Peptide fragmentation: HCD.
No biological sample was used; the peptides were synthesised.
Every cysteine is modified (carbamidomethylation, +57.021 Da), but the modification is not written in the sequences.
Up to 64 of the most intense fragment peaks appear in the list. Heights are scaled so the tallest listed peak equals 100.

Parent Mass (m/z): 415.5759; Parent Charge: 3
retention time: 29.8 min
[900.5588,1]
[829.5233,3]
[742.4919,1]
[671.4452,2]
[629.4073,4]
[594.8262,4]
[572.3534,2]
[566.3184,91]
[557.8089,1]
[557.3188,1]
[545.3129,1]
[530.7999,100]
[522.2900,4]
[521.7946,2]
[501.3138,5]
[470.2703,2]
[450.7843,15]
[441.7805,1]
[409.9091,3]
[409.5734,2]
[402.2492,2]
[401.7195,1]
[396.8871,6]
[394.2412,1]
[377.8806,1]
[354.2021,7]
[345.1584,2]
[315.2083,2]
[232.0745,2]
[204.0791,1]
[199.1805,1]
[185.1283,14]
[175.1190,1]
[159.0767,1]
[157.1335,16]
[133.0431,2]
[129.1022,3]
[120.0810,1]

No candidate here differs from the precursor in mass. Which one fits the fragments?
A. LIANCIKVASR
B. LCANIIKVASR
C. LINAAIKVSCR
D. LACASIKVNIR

Option: D; peptide: LACASIKVNIR.

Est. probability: 0.99
Peak labels: immonium C(cam) 133.0431; a2+ 157.1335; int(AS) 159.0767; y1+ 175.1190; b2+ 185.1283; int(AC-CO) 204.0791; int(AC) 232.0745; y5++ 315.2083; b3+ 345.1584; y9+++ 354.2021; y10+++ 377.8806; y3+ 402.2492; p-H2O+++ 409.5734; p-H2O+++ iso1 409.9091; y8-H2O++ 441.7805; y8++ 450.7843; y4+ 501.3138; y9-H2O++ 521.7946; y9-NH3++ 522.2900; y9++ 530.7999; y10-H2O++ 557.3188; y10-NH3++ 557.8089; y10++ 566.3184; y5+ 629.4073; y6+ 742.4919; y7+ 829.5233; y8+ 900.5588